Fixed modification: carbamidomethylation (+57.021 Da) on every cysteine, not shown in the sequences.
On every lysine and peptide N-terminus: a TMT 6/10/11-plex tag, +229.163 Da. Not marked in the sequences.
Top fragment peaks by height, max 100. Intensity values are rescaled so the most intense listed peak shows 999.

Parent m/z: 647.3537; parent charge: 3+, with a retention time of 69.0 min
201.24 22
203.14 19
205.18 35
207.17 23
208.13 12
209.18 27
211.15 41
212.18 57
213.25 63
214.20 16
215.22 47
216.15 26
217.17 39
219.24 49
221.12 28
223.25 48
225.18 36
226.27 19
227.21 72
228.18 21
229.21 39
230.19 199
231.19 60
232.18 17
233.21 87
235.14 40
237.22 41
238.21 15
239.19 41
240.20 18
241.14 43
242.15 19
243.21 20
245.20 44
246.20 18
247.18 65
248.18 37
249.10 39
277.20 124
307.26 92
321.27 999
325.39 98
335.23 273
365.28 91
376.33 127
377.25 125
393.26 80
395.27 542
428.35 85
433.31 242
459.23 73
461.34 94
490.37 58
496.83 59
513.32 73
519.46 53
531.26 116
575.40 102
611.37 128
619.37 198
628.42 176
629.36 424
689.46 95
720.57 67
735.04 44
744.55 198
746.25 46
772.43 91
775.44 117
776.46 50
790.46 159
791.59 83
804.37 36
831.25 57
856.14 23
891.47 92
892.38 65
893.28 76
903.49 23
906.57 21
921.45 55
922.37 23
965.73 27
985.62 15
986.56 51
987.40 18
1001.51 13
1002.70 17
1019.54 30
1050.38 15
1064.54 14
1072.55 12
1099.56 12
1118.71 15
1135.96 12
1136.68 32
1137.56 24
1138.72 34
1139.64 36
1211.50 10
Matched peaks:
376.33	y1
433.31	y2
217.17	y2(2+)
619.37	y3
804.37	y5
891.47	y6
1019.54	y7
428.35	b2
575.40	b3
689.46	b4
790.46	b5
921.45	b6
461.34	b6(2+)
1136.68	b8
772.43	b5-18
903.49	b6-18
791.59	b5 13C
892.38	y6 13C
922.37	b6 13C
1137.56	b8 13C
Interpretation: VVFNTMQSGQWGK, good, 90%
Mods: only the fixed ones | Molecular formula: C82[13C]8H140N20[15N]2O23S | Calculated mass: 1939.0391 Da | Precursor mass error: +0.1 ppm | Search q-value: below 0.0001 | From protein: Galectin-4 (Lgals4, Q8K419) | Protein's organism: Mus musculus | Observed mass: 1939.039 Da | Order not shown by the fragments: V1-V2, G9-Q10

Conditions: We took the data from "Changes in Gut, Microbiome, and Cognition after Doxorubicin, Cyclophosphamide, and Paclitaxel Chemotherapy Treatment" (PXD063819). Organism of origin: Mus musculus. Enzyme used for proteolysis: trypsin. Spectrometer: Orbitrap Eclipse. Fragments were measured at unit resolution, so match them within 0.5 m/z.